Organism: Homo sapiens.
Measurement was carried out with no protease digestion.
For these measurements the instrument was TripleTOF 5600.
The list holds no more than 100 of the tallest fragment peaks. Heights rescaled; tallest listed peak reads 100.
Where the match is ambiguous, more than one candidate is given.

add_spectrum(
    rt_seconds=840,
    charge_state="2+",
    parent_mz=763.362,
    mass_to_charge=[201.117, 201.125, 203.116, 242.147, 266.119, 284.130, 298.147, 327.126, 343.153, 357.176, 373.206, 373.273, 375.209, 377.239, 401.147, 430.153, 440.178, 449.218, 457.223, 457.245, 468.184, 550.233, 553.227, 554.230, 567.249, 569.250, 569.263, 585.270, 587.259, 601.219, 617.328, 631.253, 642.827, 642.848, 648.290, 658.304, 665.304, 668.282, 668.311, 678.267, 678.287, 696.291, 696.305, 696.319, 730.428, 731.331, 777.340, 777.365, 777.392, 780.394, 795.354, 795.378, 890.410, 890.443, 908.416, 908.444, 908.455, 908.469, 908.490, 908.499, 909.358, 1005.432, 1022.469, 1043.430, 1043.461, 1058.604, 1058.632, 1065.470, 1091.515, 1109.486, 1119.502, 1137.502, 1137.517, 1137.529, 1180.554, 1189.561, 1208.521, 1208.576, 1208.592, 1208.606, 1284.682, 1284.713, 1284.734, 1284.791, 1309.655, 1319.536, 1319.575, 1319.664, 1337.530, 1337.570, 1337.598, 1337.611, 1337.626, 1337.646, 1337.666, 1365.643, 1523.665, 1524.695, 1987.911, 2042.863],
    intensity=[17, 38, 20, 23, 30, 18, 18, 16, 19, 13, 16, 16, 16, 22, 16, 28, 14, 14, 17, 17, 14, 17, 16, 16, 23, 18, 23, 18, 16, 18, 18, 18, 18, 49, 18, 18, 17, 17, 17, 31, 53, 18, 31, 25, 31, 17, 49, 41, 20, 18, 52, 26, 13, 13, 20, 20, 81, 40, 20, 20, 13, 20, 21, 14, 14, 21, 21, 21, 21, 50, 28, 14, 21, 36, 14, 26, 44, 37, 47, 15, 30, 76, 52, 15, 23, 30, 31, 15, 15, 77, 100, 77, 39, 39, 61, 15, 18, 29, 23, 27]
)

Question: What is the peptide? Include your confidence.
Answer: EVSDHQVLNDAEVA
Assignment confidence: very strong, 99%
Competing matches: -

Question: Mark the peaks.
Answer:
* 731.331 = y7
* 696.291 = b6
* 795.354 = b7 +V
* 908.444 = b8 +L
* 1022.469 = b9 +N
* 1137.517 = b10 +D
* 569.263 = b10++
* 1208.576 = b11 +A
* 1337.598 = b12 +E
* 298.147 = b3-H2O
* 550.233 = b5-H2O
* 678.287 = b6-H2O
* 777.365 = b7-H2O
* 890.443 = b8-H2O
* 1005.432 = b9-NH3
* 1119.502 = b10-H2O
* 1319.575 = b12-H2O
* 201.125 = a2
* 1180.554 = a11
* 430.153 = NDAE internal
* 468.184 = SDHQ internal